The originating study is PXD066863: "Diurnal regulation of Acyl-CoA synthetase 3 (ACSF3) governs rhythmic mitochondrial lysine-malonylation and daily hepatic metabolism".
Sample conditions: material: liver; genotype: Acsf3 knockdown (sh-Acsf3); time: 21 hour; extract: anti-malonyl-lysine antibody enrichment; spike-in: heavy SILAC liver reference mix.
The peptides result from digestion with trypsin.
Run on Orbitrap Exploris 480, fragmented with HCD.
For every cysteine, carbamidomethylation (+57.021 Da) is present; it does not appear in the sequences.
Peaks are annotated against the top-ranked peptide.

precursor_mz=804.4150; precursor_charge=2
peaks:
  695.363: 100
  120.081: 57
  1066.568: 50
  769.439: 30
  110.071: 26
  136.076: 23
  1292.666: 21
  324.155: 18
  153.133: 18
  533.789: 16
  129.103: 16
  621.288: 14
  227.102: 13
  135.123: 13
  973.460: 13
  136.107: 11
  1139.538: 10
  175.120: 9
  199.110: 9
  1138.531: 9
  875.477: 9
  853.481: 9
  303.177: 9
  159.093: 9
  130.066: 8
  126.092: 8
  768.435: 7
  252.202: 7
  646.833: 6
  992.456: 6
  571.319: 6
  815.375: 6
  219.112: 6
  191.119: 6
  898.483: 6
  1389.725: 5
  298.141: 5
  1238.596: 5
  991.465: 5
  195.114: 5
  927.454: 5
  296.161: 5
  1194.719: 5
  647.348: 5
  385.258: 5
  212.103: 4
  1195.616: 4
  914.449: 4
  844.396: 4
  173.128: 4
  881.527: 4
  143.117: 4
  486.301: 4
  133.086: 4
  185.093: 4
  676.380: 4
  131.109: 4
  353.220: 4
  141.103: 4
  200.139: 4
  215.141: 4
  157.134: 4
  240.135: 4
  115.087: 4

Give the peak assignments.
153.133 -> y1 +K[+6.0201]; 252.202 -> y2 +V; 486.301 -> y4 +SF; 769.439 -> y6 +PW; 898.483 -> y7 +E; 1066.568 -> y9 +PA; 533.789 -> y9^2; 1195.616 -> y10 +E; 1292.666 -> y11 +P; 646.833 -> y11^2; 1389.725 -> y12 +P; 695.363 -> y12^2; 219.112 -> b2 +FA; 135.123 -> y1-H2O; 136.107 -> y1-NH3; 191.119 -> a2; 195.114 -> internal PP; 199.110 -> internal PE-CO; 227.102 -> internal PE; 298.141 -> internal EPA; 324.155 -> internal PPE; 621.288 -> internal PPEPAE; 120.081 -> imm(F); 159.093 -> imm(W)

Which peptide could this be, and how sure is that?
- FAPPEPAEPWSFVK[+6.0201] | 0.99